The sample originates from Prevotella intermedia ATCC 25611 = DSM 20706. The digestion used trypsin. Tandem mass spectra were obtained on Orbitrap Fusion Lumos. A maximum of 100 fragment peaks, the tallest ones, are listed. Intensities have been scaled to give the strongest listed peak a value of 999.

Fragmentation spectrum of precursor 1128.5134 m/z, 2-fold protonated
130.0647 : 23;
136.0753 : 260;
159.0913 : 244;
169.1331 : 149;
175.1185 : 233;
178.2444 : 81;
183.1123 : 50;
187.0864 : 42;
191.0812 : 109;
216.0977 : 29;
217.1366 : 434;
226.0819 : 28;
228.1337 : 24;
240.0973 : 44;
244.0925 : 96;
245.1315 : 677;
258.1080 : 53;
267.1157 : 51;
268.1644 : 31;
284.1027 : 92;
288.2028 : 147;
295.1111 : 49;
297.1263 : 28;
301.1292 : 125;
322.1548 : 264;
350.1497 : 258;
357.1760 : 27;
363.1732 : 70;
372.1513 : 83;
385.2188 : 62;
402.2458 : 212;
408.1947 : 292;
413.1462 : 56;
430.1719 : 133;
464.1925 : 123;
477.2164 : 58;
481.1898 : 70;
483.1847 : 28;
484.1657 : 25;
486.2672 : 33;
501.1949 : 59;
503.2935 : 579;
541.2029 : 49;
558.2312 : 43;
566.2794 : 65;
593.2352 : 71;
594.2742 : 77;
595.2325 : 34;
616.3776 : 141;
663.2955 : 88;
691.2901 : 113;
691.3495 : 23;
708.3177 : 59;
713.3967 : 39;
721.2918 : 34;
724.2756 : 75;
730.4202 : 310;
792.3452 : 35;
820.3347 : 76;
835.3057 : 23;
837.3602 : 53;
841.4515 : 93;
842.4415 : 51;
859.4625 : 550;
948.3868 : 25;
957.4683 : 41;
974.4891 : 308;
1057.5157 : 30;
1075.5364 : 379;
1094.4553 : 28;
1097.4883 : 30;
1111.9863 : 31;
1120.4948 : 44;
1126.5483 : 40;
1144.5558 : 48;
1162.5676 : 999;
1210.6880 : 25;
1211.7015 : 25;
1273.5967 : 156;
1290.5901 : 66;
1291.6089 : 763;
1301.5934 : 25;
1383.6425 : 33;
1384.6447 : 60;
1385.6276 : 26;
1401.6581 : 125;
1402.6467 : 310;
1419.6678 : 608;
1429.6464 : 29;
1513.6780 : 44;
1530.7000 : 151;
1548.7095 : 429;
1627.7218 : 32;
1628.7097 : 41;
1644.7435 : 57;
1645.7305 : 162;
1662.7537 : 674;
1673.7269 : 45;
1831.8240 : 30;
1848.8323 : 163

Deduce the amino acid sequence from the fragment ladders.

The precursor sits at m/z 1128.5134 with charge 2+, so the neutral mass is 2255.012 Da.

y ladder, starting at 19.018 for water plus a proton, read from the C-terminus:
y1 175.1185: +156.1007 = R
y2 288.2028: +113.0843 = L/I
y3 402.2458: +114.0430 = N
y4 503.2935: +101.0477 = T
y5 616.3776: +113.0841 = L/I
y6 730.4202: +114.0426 = N
y7 859.4625: +129.0423 = E
y8 974.4891: +115.0266 = D
y9 1075.5364: +101.0473 = T
y10 1162.5676: +87.0312 = S
y11 1291.6089: +129.0413 = E
y12 1419.6678: +128.0589 = Q
y13 1548.7095: +129.0417 = E
y14 1662.7537: +114.0442 = N
y15 1848.8323: +186.0786 = W
From the last y ion to the whole peptide (MH+): 407.19 = unidentified residues

b series, N-terminal residue first, counted from a proton (1.007):
b2 245.1315: +244.1242 = a gap, perhaps F + P, or L/I + M
b3 408.1947: +163.0632 = Y
b4 594.2742: +186.0795 = W
b5 708.3177: +114.0435 = N
b6 837.3602: +129.0425 = E
b8 1094.4553: +257.0951 = a gap, perhaps C(+57.02) + P, or E + Q

What the steps support is [244.1242 Da]YWNEQESTDENLTNLR; they leave the rest open. Mass does not tell L from I, so L stands for either.

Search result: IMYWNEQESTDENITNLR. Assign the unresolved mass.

244.1242 = IM (calculated 244.125)
Peptide mass: 2255.016 Da (calculated).

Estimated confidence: secure
Peak identities: 136.0753 is imm Y; 159.0913 is imm W; 175.1185 is y1; 216.0977 is int TN; 217.1366 is a2; 226.0819 is int NE-H2O; 228.1337 is int NI; 240.0973 is int EQ-H2O; 244.0925 is int NE; 245.1315 is b2; 258.1080 is int EQ; 267.1157 is int MY-CO; 288.2028 is y2; 295.1111 is int MY; 301.1292 is int WN; 322.1548 is int YW-CO; 350.1497 is int YW; 357.1760 is int ENI; 372.1513 is int NEQ; 385.2188 is y3-NH3; 402.2458 is y3; 408.1947 is b3; 430.1719 is int WNE; 464.1925 is int YWN; 481.1898 is int MYW; 486.2672 is y4-NH3; 501.1949 is int NEQE; 503.2935 is y4; 558.2312 is int WNEQ; 566.2794 is a4; 593.2352 is int YWNE; 594.2742 is b4; 595.2325 is int MYWN; 616.3776 is y5; 691.2901 is b5-NH3; 708.3177 is b5; 713.3967 is y6-NH3; 730.4202 is y6; 820.3347 is b6-NH3; 837.3602 is b6; 841.4515 is y7-H2O; 842.4415 is y7-NH3; 859.4625 is y7; 948.3868 is b7-NH3; 957.4683 is y8-NH3; 974.4891 is y8; 1075.5364 is y9; 1094.4553 is b8; 1144.5558 is y10-H2O; 1162.5676 is y10; 1273.5967 is y11-H2O; 1291.6089 is y11; 1401.6581 is y12-H2O; 1402.6467 is y12-NH3; 1419.6678 is y12; 1530.7000 is y13-H2O; 1548.7095 is y13; 1644.7435 is y14-H2O; 1645.7305 is y14-NH3; 1662.7537 is y14; 1848.8323 is y15